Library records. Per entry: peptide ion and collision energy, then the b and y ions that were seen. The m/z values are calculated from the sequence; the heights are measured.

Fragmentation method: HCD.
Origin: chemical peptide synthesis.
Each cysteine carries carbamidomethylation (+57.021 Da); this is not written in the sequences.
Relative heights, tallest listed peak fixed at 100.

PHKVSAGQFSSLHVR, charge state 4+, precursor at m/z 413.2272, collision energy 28
175.119=24 = y1
206.127=33 = y3²⁺
231.645=10 = b4²⁺
235.119=36 = b2
262.669=11 = y4²⁺
274.187=32 = y2
306.185=14 = y5²⁺
310.679=7 = b6²⁺
349.701=39 = y6²⁺
363.214=7 = b3
403.219=27 = b8²⁺
411.246=100 = y3
413.888=34 = b12³⁺
423.235=64 = y7²⁺
462.282=8 = b4
472.597=10 = y13³⁺
476.754=13 = b9²⁺
487.264=7 = y8²⁺
515.775=28 = y9²⁺
518.283=53 = y14³⁺
524.330=18 = y4
551.294=14 = y10²⁺
563.786=12 = b11²⁺
594.810=10 = y11²⁺
611.362=44 = y5
620.328=11 = b12²⁺
698.394=45 = y6
708.391=15 = y13²⁺
845.463=26 = y7

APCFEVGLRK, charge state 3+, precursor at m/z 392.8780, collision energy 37
147.113=6 = y1
169.097=7 = b2
208.653=2 = y3²⁺
237.163=9 = y4²⁺
286.698=5 = y5²⁺
303.214=8 = y2
329.128=12 = b3
351.219=1 = y6²⁺
416.298=11 = y3
424.753=2 = y7²⁺
473.319=100 = y4
476.196=5 = b4
504.768=4 = y8²⁺
553.295=1 = y9²⁺
572.388=36 = y5
605.239=2 = b5
701.430=25 = y6
848.499=14 = y7
1008.530=9 = y8

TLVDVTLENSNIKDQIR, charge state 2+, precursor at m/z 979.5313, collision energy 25
175.119=37 = y1
215.139=47 = b2
288.203=9 = y2
314.207=14 = b3
416.262=41 = y3
429.234=56 = b4
528.303=31 = b5
531.289=47 = y4
629.350=21 = b6
659.383=34 = y5
665.360=9 = y11²⁺
715.884=42 = y12²⁺
742.435=14 = b7
765.418=57 = y13²⁺
772.468=10 = y6
822.931=60 = y14²⁺
871.477=9 = b8
872.465=90 = y15²⁺
886.510=20 = y7
929.007=8 = y16²⁺
973.543=35 = y8
985.520=4 = b9
1072.552=6 = b10
1087.585=81 = y9
1216.628=79 = y10
1299.679=19 = b12
1329.712=53 = y11
1430.760=100 = y12
1529.828=12 = y13
1542.801=17 = b14
1644.855=25 = y14
1743.924=6 = y15
1783.944=12 = b16

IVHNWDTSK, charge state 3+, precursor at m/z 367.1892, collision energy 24
147.113=14 = y1
168.100=1 = y3²⁺
175.613=1 = b3²⁺
213.160=4 = b2
225.613=1 = y4²⁺
232.634=1 = b4²⁺
234.145=15 = y2
318.653=1 = y5²⁺
325.674=3 = b5²⁺
335.193=33 = y3
350.219=10 = b3
375.674=1 = y6²⁺
383.188=5 = b6²⁺
433.711=1 = b7²⁺
444.204=81 = y7²⁺
450.219=24 = y4
464.262=5 = b4
477.227=1 = b8²⁺
493.738=100 = y8²⁺
636.299=13 = y5
650.341=2 = b5
750.342=43 = y6
765.368=2 = b6
866.416=1 = b7
887.401=3 = y7

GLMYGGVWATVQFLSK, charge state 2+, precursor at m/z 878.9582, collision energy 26
147.113=3 = y1
171.113=5 = b2
234.145=15 = y2
302.153=31 = b3
347.229=8 = y3
465.217=5 = b4
494.297=9 = y4
522.238=4 = b5
540.298=1 = y9²⁺
579.260=7 = b6
622.356=17 = y5
678.328=16 = b7
721.424=9 = y6
728.385=9 = y13²⁺
793.905=5 = y14²⁺
822.472=27 = y7
850.447=3 = y15²⁺
864.407=8 = b8
893.509=47 = y8
935.444=7 = b9
1036.492=1 = b10
1079.588=100 = y9
1178.657=11 = y10
1235.678=20 = y11
1292.700=54 = y12
1455.763=17 = y13

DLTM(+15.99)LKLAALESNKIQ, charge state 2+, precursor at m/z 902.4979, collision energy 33
147.076=46 = y1
229.118=41 = b2
260.160=38 = y2
330.166=60 = b3
388.255=40 = y3
477.201=51 = b4
487.269=7 = y9²⁺
487.273=7 = b9²⁺
502.298=16 = y4
543.811=3 = y10²⁺
543.815=3 = b10²⁺
589.330=29 = y5
590.285=38 = b5
607.859=4 = y11²⁺
718.373=26 = y6
718.380=26 = b6
737.919=3 = y13²⁺
772.921=2 = b14²⁺
829.463=34 = b15²⁺
831.457=42 = y7
831.464=42 = b7
902.494=100 = y8
902.502=100 = b8
973.531=51 = y9
973.539=51 = b9
1086.615=28 = y10
1086.623=28 = b10
1214.710=13 = y11
1327.794=4 = y12
1416.740=3 = b13

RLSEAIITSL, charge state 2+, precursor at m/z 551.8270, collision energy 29
132.102=36 = y1
219.134=82 = y2
320.182=18 = y3
335.698=9 = b6²⁺
392.240=9 = b7²⁺
433.266=2 = y4
442.764=16 = b8²⁺
557.304=20 = b5
670.388=100 = b6
783.472=89 = b7
884.520=58 = b8
971.552=20 = b9

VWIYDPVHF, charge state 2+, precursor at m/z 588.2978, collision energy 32
166.086=9 = y1
286.155=100 = b2
303.145=93 = y2
399.239=6 = b3
402.214=4 = y3
499.266=70 = y4
505.758=3 = b8²⁺
538.764=1 = y8²⁺
614.293=21 = y5
774.382=1 = b6
777.357=52 = y6
873.451=1 = b7
890.441=76 = y7
1076.520=8 = y8

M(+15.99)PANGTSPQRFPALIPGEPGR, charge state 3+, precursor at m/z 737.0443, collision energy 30
175.119=3 = y1
245.095=25 = b2
306.659=34 = y6²⁺
316.133=17 = b3
329.193=22 = y3
363.201=3 = y7²⁺
430.175=7 = b4
503.788=2 = y10²⁺
515.257=6 = y5
528.748=4 = b10²⁺
602.282=5 = b11²⁺
612.310=100 = y6
650.809=2 = b12²⁺
655.372=3 = y12²⁺
686.327=7 = b13²⁺
719.402=2 = y13²⁺
725.394=19 = y7
742.869=10 = b14²⁺
767.928=30 = y14²⁺
799.411=5 = b15²⁺
811.444=19 = y15²⁺
838.478=6 = y8
861.968=14 = y16²⁺
890.479=42 = y17²⁺
947.500=73 = y18²⁺
983.019=36 = y19²⁺
1006.568=13 = y10
1031.545=23 = y20²⁺

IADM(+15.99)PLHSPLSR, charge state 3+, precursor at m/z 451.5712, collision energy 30
175.119=10 = y1
185.128=21 = b2
262.151=4 = y2
280.164=1 = y5²⁺
300.155=5 = b3
348.693=26 = y6²⁺
375.235=2 = y3
405.235=6 = y7²⁺
447.191=1 = b4
453.761=64 = y8²⁺
472.288=37 = y4
527.279=35 = y9²⁺
559.320=57 = y5
584.793=34 = y10²⁺
620.311=100 = y11²⁺
696.379=62 = y6
809.463=11 = y7
906.516=66 = y8

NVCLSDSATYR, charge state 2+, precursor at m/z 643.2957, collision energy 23
175.119=10 = y1
214.119=50 = b2
374.149=51 = b3
439.230=7 = y3
510.267=7 = y4
536.740=46 = y9²⁺
586.274=9 = y10²⁺
597.299=25 = y5
712.326=20 = y6
799.358=86 = y7
912.442=45 = y8
1072.473=100 = y9

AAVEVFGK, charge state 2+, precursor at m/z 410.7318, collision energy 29
143.081=55 = b2
147.113=8 = y1
204.134=41 = y2
242.150=9 = b3
339.695=13 = y6²⁺
351.203=74 = y3
371.193=3 = b4
375.213=1 = y7²⁺
450.271=69 = y4
579.314=100 = y5
678.382=98 = y6
749.419=25 = y7